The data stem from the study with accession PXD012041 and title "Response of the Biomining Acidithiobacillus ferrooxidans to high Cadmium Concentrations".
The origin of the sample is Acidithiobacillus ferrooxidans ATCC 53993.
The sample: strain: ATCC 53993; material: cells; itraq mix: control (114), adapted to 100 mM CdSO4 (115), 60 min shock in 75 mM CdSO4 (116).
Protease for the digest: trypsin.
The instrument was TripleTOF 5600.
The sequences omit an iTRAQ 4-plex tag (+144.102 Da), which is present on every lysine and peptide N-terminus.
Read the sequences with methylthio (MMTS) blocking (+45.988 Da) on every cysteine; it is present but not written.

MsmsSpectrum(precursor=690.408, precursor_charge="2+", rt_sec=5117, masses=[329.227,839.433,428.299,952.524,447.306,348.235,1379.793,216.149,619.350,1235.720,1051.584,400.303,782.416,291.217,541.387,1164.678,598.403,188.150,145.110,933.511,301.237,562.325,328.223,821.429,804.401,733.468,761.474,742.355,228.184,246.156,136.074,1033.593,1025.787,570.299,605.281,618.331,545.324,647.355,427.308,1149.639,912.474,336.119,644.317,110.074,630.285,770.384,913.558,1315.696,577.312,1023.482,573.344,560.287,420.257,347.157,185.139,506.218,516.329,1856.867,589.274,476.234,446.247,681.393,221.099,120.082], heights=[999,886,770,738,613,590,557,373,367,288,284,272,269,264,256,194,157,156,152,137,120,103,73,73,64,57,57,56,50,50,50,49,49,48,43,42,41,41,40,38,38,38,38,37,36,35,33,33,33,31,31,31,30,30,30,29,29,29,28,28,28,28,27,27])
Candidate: ALVLGYGDVGK [near certain, 99%]
PTMs: only the fixed ones; Cleavages seen: 10 of 10; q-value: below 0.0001; Neutral mass: 1378.801 Da; Order not shown by the fragments: none
Identified fragments:
* 136.074 = imm(Y)
* 145.110 = whole tag
* 188.150 = a1
* 216.149 = b1
* 291.217 = y1
* 301.237 = a2
* 329.227 = b2
* 336.119 = int. YGD
* 348.235 = y2
* 400.303 = a3
* 428.299 = b3
* 447.306 = y3
* 541.387 = b4
* 562.325 = y4
* 598.403 = b5
* 619.350 = y5
* 681.393 = precursor-H2O++
* 733.468 = a6
* 761.474 = b6
* 782.416 = y6
* 821.429 = y7-H2O
* 839.433 = y7
* 933.511 = b8
* 952.524 = y8
* 1033.593 = y9-H2O
* 1051.584 = y9
* 1164.678 = y10